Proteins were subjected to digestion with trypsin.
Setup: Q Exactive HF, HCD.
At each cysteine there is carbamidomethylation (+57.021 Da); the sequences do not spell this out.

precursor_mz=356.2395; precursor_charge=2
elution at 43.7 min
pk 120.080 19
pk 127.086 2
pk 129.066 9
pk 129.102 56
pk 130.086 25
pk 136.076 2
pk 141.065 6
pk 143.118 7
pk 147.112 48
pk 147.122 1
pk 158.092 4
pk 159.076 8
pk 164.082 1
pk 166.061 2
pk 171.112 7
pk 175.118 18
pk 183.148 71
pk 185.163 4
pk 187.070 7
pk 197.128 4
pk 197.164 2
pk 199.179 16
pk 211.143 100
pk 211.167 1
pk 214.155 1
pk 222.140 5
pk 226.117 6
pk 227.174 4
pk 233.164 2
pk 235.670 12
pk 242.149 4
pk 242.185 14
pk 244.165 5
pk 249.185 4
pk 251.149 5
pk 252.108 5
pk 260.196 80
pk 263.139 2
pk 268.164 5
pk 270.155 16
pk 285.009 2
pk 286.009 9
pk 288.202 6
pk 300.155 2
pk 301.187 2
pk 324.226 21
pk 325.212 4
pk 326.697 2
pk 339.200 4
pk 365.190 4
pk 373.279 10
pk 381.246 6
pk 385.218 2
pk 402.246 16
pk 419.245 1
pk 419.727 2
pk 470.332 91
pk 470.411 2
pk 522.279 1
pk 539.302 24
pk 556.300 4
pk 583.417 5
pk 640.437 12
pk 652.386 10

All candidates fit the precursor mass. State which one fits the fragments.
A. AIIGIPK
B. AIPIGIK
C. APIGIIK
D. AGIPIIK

Candidate D.

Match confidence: 99%
Fragment assignments: b2 = 129.066, y1-H2O = 129.102, y1-NH3 = 130.086, y1 = 147.112, a3 = 214.155, y4^2+ = 235.670, b3 = 242.149, y2-H2O = 242.185, y2 = 260.196, int(GIP) = 268.164, int(IPI) = 324.226, b4 = 339.200, y3 = 373.279, int(GIPI) = 381.246, y4 = 470.332, y5 = 583.417, y6 = 640.437